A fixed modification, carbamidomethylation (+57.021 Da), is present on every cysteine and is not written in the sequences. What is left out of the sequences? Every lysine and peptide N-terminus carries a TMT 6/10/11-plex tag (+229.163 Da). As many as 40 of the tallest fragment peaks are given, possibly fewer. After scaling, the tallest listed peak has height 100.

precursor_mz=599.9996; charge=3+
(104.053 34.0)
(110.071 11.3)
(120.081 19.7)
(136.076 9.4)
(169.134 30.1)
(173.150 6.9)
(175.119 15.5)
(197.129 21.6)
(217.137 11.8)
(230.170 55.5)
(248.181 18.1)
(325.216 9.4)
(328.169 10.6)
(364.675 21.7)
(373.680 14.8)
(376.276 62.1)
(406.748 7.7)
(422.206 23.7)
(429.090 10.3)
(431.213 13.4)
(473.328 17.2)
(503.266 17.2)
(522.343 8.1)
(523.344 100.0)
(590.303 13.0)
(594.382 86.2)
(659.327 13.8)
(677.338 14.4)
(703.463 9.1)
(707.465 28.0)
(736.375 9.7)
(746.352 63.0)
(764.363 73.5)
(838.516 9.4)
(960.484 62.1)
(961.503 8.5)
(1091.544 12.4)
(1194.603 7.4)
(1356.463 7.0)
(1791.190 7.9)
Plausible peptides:
* DASSSSPVMLAFK 0.99
Modifications: only the fixed ones
Theoretical neutral mass: 1796.9748 Da
Precursor error: +1.2 ppm
Bond coverage: 8 of 12
Species: Rattus norvegicus
Measured neutral mass: 1796.977 Da
Order not fixed by the main ion series: D1-S3, P7-V8
Explained peaks:
523.344: y2
594.382: y3
764.363: b6
746.352: b6-H2O
376.276: y1
960.484: b8
230.170: cleaved tag
104.053: imm M
169.134: internal PV-CO
707.465: y4
197.129: internal PV
120.081: imm F
503.266: b3
659.327: b5-H2O
590.303: b4
328.169: internal PVM

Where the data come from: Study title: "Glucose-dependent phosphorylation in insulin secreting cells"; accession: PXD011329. Species: Rattus norvegicus. Sample details: strain: INS-1E; material: cell lysate; medium: Krebs-Ringer bicarbonate HEPES buffer; multiplexed conditions: high glucose 16.7 mM and low glucose 2.5 mM at 5, 30 and 60 min. Digested with trypsin. Mass spectrometer: LTQ Orbitrap Elite.